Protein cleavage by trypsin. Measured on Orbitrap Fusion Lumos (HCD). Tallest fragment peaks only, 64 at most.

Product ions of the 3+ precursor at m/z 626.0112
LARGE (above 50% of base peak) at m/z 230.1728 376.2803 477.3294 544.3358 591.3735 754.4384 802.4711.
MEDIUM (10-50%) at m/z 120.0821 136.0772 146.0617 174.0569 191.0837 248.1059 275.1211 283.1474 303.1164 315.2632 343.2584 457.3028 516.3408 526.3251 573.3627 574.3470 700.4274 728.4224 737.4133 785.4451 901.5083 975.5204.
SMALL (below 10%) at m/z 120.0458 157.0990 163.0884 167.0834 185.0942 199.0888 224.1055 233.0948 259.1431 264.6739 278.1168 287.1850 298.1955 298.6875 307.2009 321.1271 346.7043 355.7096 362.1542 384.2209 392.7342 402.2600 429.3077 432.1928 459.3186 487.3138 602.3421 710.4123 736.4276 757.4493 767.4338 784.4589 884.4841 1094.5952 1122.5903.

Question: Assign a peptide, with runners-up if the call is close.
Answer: (tmt)-INSPSGW(kyn)FYNTK(tmt)
ID confidence: 90%

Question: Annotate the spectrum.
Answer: 120.0821 is imm(F), 136.0772 is imm(Y), 157.0990 is int. SP-CO, 167.0834 is int. SP-H2O, 185.0942 is int. SP, 230.1728 is whole tag, 248.1059 is int. GW(kyn), 278.1168 is int. YN, 287.1850 is y3-H2O++, 315.2632 is a1, 343.2584 is b1, 376.2803 is y1, 429.3077 is a2, 432.1928 is int. PSGW(kyn), 457.3028 is b2, 459.3186 is y2-H2O, 477.3294 is y2, 516.3408 is a3, 526.3251 is b3-H2O, 544.3358 is b3, 573.3627 is y3-H2O, 574.3470 is y3-NH3, 591.3735 is y3, 700.4274 is a5, 710.4123 is b5-H2O, 728.4224 is b5, 736.4276 is y4-H2O, 737.4133 is y4-NH3, 754.4384 is y4, 757.4493 is a6, 767.4338 is b6-H2O, 785.4451 is b6, 884.4841 is y5-NH3, 901.5083 is y5, 975.5204 is b7, 1094.5952 is a8, 1122.5903 is b8

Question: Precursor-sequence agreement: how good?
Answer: By calculation the m/z is 626.0050, which means an error of +9.9 ppm.

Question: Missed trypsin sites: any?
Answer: There are none.

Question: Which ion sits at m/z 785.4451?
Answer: The ion b6 accounts for m/z 785.4451: the first 6 residues (INSPSG), charge 1+.